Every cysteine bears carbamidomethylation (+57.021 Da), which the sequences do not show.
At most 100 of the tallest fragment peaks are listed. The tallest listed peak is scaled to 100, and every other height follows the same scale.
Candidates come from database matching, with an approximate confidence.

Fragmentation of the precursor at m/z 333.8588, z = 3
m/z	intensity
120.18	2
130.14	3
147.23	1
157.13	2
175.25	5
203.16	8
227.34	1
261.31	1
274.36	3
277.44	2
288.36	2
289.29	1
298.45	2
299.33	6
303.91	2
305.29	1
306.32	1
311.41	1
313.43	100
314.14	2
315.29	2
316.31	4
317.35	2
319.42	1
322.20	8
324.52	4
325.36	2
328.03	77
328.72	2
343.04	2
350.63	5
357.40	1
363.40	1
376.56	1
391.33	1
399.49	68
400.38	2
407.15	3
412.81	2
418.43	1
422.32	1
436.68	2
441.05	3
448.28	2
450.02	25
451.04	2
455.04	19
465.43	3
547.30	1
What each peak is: 274.36 y4^2; 399.49 y6^2 +IH; 450.02 y7^2 +T; 203.16 b2 +TT; 316.31 b3 +I; 130.14 y1-NH3; 175.25 a2; 328.03 parent-H2O^3
Peptide: TTIHWLTK - 99%
Monoisotopic mass: 998.5549 Da
Precursor mass error: -0.3 ppm
Matched intensity: 49%
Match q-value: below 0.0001
Stretches of unproven order: W5-K8

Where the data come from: The sample under study is from Magallana gigas. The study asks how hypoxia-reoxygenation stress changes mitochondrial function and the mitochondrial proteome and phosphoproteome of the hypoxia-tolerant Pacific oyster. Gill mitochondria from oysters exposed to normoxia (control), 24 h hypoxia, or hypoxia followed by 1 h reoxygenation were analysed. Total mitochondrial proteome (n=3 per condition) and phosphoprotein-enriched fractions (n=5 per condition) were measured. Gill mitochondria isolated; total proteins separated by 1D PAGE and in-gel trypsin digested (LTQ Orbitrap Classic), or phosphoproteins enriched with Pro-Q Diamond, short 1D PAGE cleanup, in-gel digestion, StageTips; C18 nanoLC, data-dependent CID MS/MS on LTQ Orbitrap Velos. Sample conditions: material: gill mitochondria; extract: phosphoprotein-enriched mitochondrial proteins. The protein sample was treated with trypsin for digestion. Fragment tolerance: 0.5 m/z.